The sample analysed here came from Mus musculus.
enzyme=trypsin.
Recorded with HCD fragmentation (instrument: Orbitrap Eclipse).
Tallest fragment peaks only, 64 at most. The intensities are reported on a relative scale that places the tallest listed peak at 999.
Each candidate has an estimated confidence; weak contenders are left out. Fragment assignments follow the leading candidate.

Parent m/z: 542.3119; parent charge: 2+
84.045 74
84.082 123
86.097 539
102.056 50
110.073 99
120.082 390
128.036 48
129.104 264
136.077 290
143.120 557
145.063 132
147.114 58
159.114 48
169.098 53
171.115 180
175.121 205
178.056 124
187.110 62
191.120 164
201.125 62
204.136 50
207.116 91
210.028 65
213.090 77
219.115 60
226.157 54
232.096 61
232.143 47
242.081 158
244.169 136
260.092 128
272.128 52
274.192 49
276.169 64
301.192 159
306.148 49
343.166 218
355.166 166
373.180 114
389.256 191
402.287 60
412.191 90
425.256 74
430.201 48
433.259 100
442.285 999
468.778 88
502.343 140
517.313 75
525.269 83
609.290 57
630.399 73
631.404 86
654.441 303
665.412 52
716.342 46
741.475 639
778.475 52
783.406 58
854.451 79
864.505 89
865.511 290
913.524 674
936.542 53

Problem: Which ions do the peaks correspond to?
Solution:
y1	175.121
y2	232.143
y4	442.285
y6	654.441
y7	741.475
y8	913.524
b2	171.115
b3	343.166
b4	430.201
y4-NH3	425.256
b4-H2O	412.191
b5-H2O	525.269
a2	143.120
int(SL)	201.125
int(D(cam)S-CO)	232.096
int(D(cam)S-H2O)	242.081
int(D(cam)S)	260.092
int(VD(cam))	272.128
int(D(cam)SL-H2O)	355.166
int(D(cam)SL)	373.180
Imm-L/I	86.097

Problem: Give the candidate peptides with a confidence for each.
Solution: AVD(cam)SLVPIGR (fairly confident, 90%)